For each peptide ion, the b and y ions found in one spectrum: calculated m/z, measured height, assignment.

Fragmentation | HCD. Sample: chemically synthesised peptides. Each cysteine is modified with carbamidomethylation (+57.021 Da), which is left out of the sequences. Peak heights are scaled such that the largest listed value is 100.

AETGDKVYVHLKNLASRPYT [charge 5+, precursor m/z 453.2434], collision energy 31
120.0655; 38 y(1)+
201.0870; 23 b(2)+
283.1288; 3 y(2)+
302.1347; 2 b(3)+
380.1816; 8 y(3)+
433.9105; 2 y(11)+++
521.2877; 3 y(13)+++
525.2905; 4 y(9)++
536.2827; 6 y(4)+
547.2983; 5 b(15)+++
581.8326; 4 y(10)++
623.3148; 100 y(5)+
628.3427; 8 b(17)+++
650.3621; 8 y(11)++
654.3583; 5 y(17)+++
671.3617; 3 b(12)++
694.3519; 33 y(6)+
699.8962; 3 y(12)++
781.4279; 3 y(13)++
807.4359; 6 y(7)+
921.4789; 6 y(8)+

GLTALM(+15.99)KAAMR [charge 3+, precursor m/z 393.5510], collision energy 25
171.1128; 17 b(2)+
175.1190; 11 y(1)+
224.6205; 1 y(4)++
272.1605; 3 b(3)+
288.6679; 2 y(5)++
306.1594; 3 y(2)+
343.1976; 1 b(4)+
362.1856; 11 y(6)++
366.2097; 9 b(7)++
377.1966; 12 y(3)+
418.7277; 31 y(7)++
437.2468; 7 b(9)++
448.2337; 21 y(4)+
454.2462; 25 y(8)++
504.7701; 100 y(9)++
561.3121; 1 y(10)++
576.3286; 16 y(5)+
603.3171; 2 b(6)+
723.3640; 8 y(6)+
836.4481; 2 y(7)+

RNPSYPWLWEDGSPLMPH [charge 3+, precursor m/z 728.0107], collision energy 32
156.0768; 30 y(1)+
253.1295; 100 y(2)+
297.6570; 4 y(5)++
341.1731; 3 y(6)++
358.1797; 14 b(6)++
384.1700; 14 y(3)+
451.2194; 14 b(7)++
507.7614; 8 b(8)++
584.7582; 3 y(10)++
594.3068; 32 y(5)+
600.8011; 9 b(9)++
618.2994; 91 b(5)+
681.3389; 5 y(6)+
738.3604; 11 y(7)+
853.3873; 39 y(8)+
901.4315; 84 b(7)+
982.4299; 27 y(9)+
1014.5156; 90 b(8)+
1168.5092; 27 y(10)+
1200.5948; 13 b(9)+
1281.5933; 4 y(11)+

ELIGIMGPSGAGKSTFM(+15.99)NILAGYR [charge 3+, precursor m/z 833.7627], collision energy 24
175.1190; 3 y(1)+
243.1339; 32 b(2)+
356.2180; 8 b(3)+
413.2395; 30 b(4)+
466.2408; 5 y(4)+
477.2473; 1 y(8)++
526.3235; 18 b(5)+
550.7815; 2 y(9)++
579.3250; 14 y(5)+
601.3054; 5 y(10)++
657.3640; 10 b(6)+
692.4090; 2 y(6)+
708.8688; 2 y(12)++
714.3855; 7 b(7)+
737.3796; 7 y(13)++
772.8981; 2 y(14)++
773.9003; 1 b(16)++
801.4089; 5 y(15)++
806.4519; 5 y(7)+
844.9249; 2 y(16)++
893.4512; 50 y(17)++
904.4395; 2 b(18)++
921.9620; 99 y(18)++
953.4873; 3 y(8)+
955.4918; 11 b(10)+
960.9815; 2 b(19)++
987.4822; 100 y(19)++
1017.5236; 1 b(20)++
1026.5288; 1 b(11)+
1044.0243; 11 y(20)++
1072.5350; 43 y(21)++
1100.5558; 3 y(9)+
1129.0770; 10 y(22)++
1201.6034; 3 y(10)+
1288.6354; 4 y(11)+

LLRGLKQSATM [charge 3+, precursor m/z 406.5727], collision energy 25
150.0583; 100 y(1)+
192.1419; 1 b(3)++
227.1754; 4 b(2)+
251.1060; 26 y(2)+
277.1947; 1 b(5)++
322.1431; 1 y(3)+
341.2421; 3 b(6)++
383.2765; 6 b(3)+
405.2714; 8 b(7)++
418.2207; 1 y(8)++
440.2980; 3 b(4)+
448.7874; 8 b(8)++
484.3060; 30 b(9)++
496.2713; 3 y(9)++
534.8298; 23 b(10)++
537.2337; 1 y(5)+
552.8134; 7 y(10)++
553.3820; 17 b(5)+
665.3287; 1 y(6)+
681.4770; 5 b(6)+
809.5356; 3 b(7)+
896.5676; 1 b(8)+
967.6047; 1 b(9)+

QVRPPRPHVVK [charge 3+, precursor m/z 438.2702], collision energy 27
147.1128; 32 y(1)+
173.1284; 2 y(3)++
246.1812; 9 y(2)+
367.7246; 5 b(6)++
465.2876; 5 y(8)++
484.7805; 32 b(8)++
534.3147; 58 b(9)++
543.3382; 4 y(9)++
579.3613; 3 y(5)+
583.8489; 100 b(10)++

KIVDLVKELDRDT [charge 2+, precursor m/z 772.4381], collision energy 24
120.0655; 3 y(1)+
242.1863; 6 b(2)+
341.2547; 17 b(3)+
391.1936; 41 y(3)+
456.2816; 32 b(4)+
506.2205; 13 y(4)+
569.3657; 21 b(5)+
602.3144; 8 y(10)++
619.3046; 18 y(5)+
651.8486; 74 y(11)++
655.3956; 22 b(11)++
668.4341; 42 b(6)+
708.3907; 50 y(12)++
712.9090; 100 b(12)++
748.3472; 32 y(6)+
796.5291; 20 b(7)+
876.4421; 52 y(7)+
925.5717; 8 b(8)+
975.5106; 29 y(8)+
1038.6558; 6 b(9)+
1088.5946; 30 y(9)+
1153.6827; 24 b(10)+
1203.6216; 26 y(10)+
1302.6899; 30 y(11)+
1415.7740; 7 y(12)+

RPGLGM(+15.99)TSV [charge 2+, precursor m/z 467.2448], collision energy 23
118.0863; 35 y(1)+
205.1183; 70 y(2)+
254.1611; 25 b(2)+
306.1660; 17 y(3)+
314.6654; 19 b(6)++
365.1892; 41 b(7)++
408.7053; 84 b(8)++
424.2667; 20 b(4)+
481.2881; 8 b(5)+
510.2228; 6 y(5)+
628.3235; 60 b(6)+
680.3284; 7 y(7)+
729.3712; 100 b(7)+
816.4033; 82 b(8)+

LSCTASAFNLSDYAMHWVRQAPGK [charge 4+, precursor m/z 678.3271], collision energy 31
147.1128; 26 y(1)+
201.1234; 37 b(2)+
204.1343; 13 y(2)+
301.1870; 41 y(3)+
372.2242; 5 y(4)+
481.9153; 9 y(12)+++
500.2827; 6 y(5)+
533.2388; 6 b(5)+
605.3191; 16 y(10)++
640.8376; 20 y(11)++
656.3839; 16 y(6)+
722.3693; 33 y(12)++
750.3688; 9 y(20)+++
755.4523; 22 y(7)+
779.8828; 35 y(13)++
823.3988; 100 y(14)++
838.3763; 10 b(8)+
879.9409; 20 y(15)++
936.9623; 23 y(16)++
941.5316; 18 y(8)+
1010.4965; 19 y(17)++
1175.5735; 6 y(21)++

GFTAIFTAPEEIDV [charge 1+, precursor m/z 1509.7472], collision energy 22
377.1819; 2 b(4)+
490.2660; 5 b(5)+
637.3344; 4 b(6)+
701.3352; 100 y(6)+
738.3821; 8 b(7)+
772.3723; 24 y(7)+
809.4192; 49 b(8)+
873.4200; 15 y(8)+
1020.4884; 20 y(9)+
1035.5145; 2 b(10)+
1133.5725; 4 y(10)+
1164.5571; 12 b(11)+
1204.6096; 2 y(11)+
1277.6412; 25 b(12)+
1392.6682; 7 b(13)+